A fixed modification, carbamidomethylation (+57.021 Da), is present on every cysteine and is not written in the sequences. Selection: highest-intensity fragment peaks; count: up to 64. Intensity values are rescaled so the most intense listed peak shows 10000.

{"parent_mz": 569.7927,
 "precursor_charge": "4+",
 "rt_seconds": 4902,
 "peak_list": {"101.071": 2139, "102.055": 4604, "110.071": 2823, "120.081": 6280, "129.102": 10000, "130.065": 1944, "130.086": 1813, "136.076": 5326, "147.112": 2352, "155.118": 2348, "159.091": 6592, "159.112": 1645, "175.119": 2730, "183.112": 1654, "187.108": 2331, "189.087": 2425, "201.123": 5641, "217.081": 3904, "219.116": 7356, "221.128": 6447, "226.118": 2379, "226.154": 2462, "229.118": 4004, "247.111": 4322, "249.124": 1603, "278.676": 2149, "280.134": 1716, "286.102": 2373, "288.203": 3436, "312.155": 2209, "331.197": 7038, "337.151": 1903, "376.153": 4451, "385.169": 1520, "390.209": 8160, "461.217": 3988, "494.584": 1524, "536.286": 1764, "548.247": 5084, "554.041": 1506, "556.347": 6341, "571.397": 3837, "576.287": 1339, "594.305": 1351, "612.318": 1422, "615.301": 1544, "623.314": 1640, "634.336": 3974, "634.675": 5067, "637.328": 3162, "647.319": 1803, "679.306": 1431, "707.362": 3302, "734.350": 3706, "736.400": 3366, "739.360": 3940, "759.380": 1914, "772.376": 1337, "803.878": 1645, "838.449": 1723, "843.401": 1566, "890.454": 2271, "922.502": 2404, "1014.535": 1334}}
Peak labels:
ion	m/z
y1	147.112
y3	331.197
y5	556.347
y5^2	278.676
y14^2	838.449
y16^3	634.336
b2	247.111
b3	376.153
y1-H2O	129.102
y1-NH3	130.086
b2-CH4SO	183.112
b3-CH4SO	312.155
a2	219.116
imm Q	101.071
imm E	102.055
imm Y	136.076
y16^3 isotope	634.675
Proposed sequence: M(+15.99)VEPQYQELKSEEIPKPSK [probable]
PTMs: oxidation on M1; Precursor error: +0.5 ppm; Share of listed intensity explained: 35%; Cleavages seen: 6 of 18; Source protein: Pirin (PIR, O00625); Position in protein: 126-144; Species: Homo sapiens; Precursor neutral mass: 2275.142 Da; Stretches of unproven order: M1-V2, P4-Q5, Y6-I14, P15-K16, P17-S18

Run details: The material is from Homo sapiens. Sample details: strain: primary erythroid progenitor (CFU-E) cells; material: whole cell lysate; clinical group: healthy donor; treatment: unstimulated, growth factor deprived; method: label-free LC-MS/MS, Q Exactive. The protease here was trypsin. Spectra were acquired by HCD fragmentation.